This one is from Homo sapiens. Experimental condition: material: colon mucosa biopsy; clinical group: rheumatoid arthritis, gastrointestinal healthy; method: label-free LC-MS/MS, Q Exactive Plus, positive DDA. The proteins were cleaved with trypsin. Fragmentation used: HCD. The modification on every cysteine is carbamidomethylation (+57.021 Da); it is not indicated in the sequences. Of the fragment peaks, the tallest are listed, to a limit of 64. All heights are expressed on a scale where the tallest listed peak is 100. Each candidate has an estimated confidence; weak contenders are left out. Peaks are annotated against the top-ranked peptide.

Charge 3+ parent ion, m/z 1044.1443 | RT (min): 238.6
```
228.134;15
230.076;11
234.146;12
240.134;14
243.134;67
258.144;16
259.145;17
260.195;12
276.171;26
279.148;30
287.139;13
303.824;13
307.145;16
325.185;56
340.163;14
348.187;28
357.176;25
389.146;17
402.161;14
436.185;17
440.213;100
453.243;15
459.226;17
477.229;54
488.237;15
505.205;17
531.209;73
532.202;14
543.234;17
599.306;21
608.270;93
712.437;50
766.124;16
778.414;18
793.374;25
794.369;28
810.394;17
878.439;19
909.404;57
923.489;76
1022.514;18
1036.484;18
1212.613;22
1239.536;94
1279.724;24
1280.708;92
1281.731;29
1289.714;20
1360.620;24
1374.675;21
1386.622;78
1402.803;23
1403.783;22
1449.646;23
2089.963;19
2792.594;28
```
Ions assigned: y2+ +SK (234.146), y3+ +N (348.187), y4+ +E (477.229), y5+ +M (608.270), y7+ +SV (794.369), y8+ +D (909.404), y11+ +GCL (1239.536), y12+ +F (1386.622), b2+ +EL (243.134), b5+ +LEN (599.306), b8+ +PVQ (923.489), y4-H2O+ (459.226), b18-H2O+ (2089.963), PVQ internal (325.185), LEN internal (357.176), ENPV internal (440.213)
Leading candidate: ELLENPVQPINDMSYFGCLDSVMENSK picked at isotope +1 (confidence 85%) / ELLENPVQPIN[+0.9840]DMSYFGCLDSVMENSK (confidence 5%)
Modified residues: only the fixed ones
Formula: C134H209N33O47S3
Intensity explained: 48%
Cleavages seen: 11 of 26
From protein: Talin-1 (TLN1, Q9Y490)
Protein positions: 1375-1401
Protein's organism: Homo sapiens
Residues the ladder does not order: E1-L2, L3-N5, P6-Q8, P9-Y15, G17-L19, S21-V22, S26-K27